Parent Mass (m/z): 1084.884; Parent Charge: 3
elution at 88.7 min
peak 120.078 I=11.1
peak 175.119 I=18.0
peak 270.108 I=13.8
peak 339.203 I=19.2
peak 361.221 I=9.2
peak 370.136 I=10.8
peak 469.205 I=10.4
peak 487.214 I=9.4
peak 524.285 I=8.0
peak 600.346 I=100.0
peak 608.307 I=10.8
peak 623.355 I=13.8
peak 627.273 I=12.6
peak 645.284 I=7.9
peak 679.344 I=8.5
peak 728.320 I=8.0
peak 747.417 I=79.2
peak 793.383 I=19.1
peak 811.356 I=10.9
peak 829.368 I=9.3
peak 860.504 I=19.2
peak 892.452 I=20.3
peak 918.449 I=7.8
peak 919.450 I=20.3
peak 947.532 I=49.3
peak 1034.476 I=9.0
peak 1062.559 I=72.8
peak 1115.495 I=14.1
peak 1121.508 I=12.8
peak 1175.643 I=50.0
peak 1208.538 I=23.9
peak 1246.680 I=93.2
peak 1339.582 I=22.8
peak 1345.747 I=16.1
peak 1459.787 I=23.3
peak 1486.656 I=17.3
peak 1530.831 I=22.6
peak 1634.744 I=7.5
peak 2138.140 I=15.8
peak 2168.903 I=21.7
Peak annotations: none
Likeliest peptide: unknown

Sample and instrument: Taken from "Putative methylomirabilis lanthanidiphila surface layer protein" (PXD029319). This one is from Candidatus Methylomirabilis lanthanidiphila. The study asks what gives Methylomirabilis lanthanidiphila its polygonal cell shape and identifies its surface layer (S-layer) protein. S-layer patches were enriched from an anaerobic methane-oxidizing bioreactor enrichment culture by SDS boiling and ultracentrifugation, then digested in solution and analysed by shotgun proteomics, including a check for glycosylation. Sample details: material: enriched S-layer patches from bioreactor enrichment culture; medium: nitrite mineral medium with methane; extract: S-layer enrichment (SDS boiling, ultracentrifugation). Proteolytic enzyme: trypsin. Recorded on Q Exactive.